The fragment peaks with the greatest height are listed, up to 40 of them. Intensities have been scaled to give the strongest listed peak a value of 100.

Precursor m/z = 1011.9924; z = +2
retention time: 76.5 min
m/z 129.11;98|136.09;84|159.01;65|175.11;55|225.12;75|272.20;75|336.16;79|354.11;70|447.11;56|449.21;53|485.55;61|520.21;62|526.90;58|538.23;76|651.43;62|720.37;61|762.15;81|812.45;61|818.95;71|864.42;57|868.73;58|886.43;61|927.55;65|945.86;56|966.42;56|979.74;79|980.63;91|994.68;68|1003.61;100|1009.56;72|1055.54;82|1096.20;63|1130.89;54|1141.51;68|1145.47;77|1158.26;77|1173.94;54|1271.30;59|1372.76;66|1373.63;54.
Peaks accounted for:
- y4, 447.11
- y7, 812.45
- y10, 1055.54
- y13, 1372.76
- y17^2+, 886.43
- b3, 354.11
- b5, 538.23
- b6, 651.43
- y1-18, 129.11
- b3-18, 336.16
- b4-18, 449.21
- b5-18, 520.21
- a2, 225.12
- y13 isotope, 1373.63
Call: N[Deamidated]HTLALTDTGSVFAFGENK
ID confidence: high, 90%
Modifications: deamidation on N1
Theoretical neutral mass: 2021.9694 Da
Explained intensity: 35%
Backbone bonds with an ion: 7 of 18
Order not fixed by the main ion series: N1-H2, L4-A5, T7-T9, G10-V12, F13-F15, G16-K19

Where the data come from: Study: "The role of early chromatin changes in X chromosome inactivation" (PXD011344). Source organism: Mus musculus. Enzyme: trypsin. Data were collected with HCD fragmentation on Orbitrap Fusion. Fragment masses are of low resolution, good to about 0.5 m/z.